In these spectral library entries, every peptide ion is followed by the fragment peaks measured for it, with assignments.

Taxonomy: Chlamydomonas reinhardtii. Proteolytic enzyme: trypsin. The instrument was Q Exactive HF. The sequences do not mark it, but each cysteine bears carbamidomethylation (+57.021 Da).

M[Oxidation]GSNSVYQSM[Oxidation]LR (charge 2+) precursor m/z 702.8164
129.102	18	?
141.066	16	b2-CH4SO
147.113	16	?
160.042	11	?
175.119	35	y1
178.053	30	?
205.064	97	b2
210.025	108	?
218.151	29	?
228.098	19	b3-CH4SO
229.119	11	?
258.109	57	?
274.087	11	b3-H2O
286.140	13	?
289.187	79	?
292.096	33	b3
302.097	21	?
304.789	11	?
329.142	12	?
345.224	10	?
355.122	10	?
366.101	11	?
373.135	128	?
388.126	13	b4-H2O
406.139	19	b4
412.150	10	?
415.181	45	?
418.228	18	?
423.190	18	?
426.163	19	?
435.238	17	y3
441.196	25	?
444.172	136	?
458.137	26	?
458.274	33	y4-CH4SO
465.206	13	?
468.214	17	?
475.250	269	?
475.529	14	?
486.222	27	?
512.235	38	?
522.274	123	y4
529.261	17	?
557.265	19	?
571.078	19	?
586.333	149	y5-CH4SO
590.278	123	?
650.330	218	y5
685.351	50	?
749.393	999	y6-CH4SO
813.392	732	y6
848.467	303	y7-CH4SO
912.461	157	y7
935.494	418	y8-CH4SO
999.481	122	?
1049.532	631	y9-CH4SO
1136.563	306	y10-CH4SO
1193.599	171	y11-CH4SO
Assignment confidence: 99%

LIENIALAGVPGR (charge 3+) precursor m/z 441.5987
105.034	46	?
120.081	106	?
121.102	74	?
123.081	281	?
133.101	49	?
139.076	118	?
141.091	53	?
149.096	55	?
160.043	66	?
161.096	64	?
163.075	73	?
169.086	214	?
175.120	200	y1
178.053	125	?
179.106	125	?
181.086	76	?
183.101	47	?
186.150	44	?
187.097	124	?
195.101	74	?
199.181	113	a2
210.025	212	?
211.095	310	?
215.141	101	?
223.093	44	?
231.081	122	?
233.078	176	?
235.134	45	?
239.089	63	?
245.070	239	?
249.092	471	?
253.141	267	?
258.171	118	?
263.081	171	?
272.046	975	?
273.031	98	?
279.157	43	?
285.052	50	?
297.133	43	?
304.796	56	?
307.155	56	?
312.167	314	y3-NH3
323.183	66	?
329.194	713	y3
345.227	146	?
352.217	124	?
357.180	114	internal IEN
366.189	64	?
381.231	637	?
383.203	348	?
395.203	126	?
402.248	198	?
408.921	269	?
424.951	335	?
443.265	999	?
470.260	276	b4
472.291	155	?
485.284	917	y5
492.295	343	?
515.331	126	?
556.321	867	y6
583.349	334	b5
639.363	590	?
669.405	579	y7
Assignment confidence: 99%

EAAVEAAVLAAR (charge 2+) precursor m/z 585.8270
110.071	21	?
111.055	12	?
120.081	33	?
123.081	34	?
129.102	61	?
136.075	83	?
143.118	39	?
147.113	21	?
155.081	30	?
158.092	11	y1-NH3
159.077	15	?
169.085	11	?
173.092	25	a2
175.119	75	y1
178.053	93	?
183.076	16	b2-H2O
187.145	12	?
193.000	11	?
201.088	56	b2
201.124	11	?
204.134	13	?
210.025	274	?
212.020	17	?
226.118	25	?
230.113	17	?
242.145	17	?
246.157	15	y2
272.123	78	b3
272.172	19	?
281.099	15	?
298.138	27	?
300.161	14	y3-NH3
304.796	29	?
325.190	38	?
341.190	71	?
343.196	16	a4
349.159	18	?
353.178	28	b4-H2O
371.187	37	b4
386.197	24	?
406.263	26	?
413.265	77	?
430.279	61	y4
500.234	41	b5
529.345	71	y5
567.315	175	?
600.383	244	y6
602.856	115	?
604.839	93	?
620.860	79	?
671.424	511	y7
800.462	999	y8
899.522	238	y9
Assignment confidence: 99%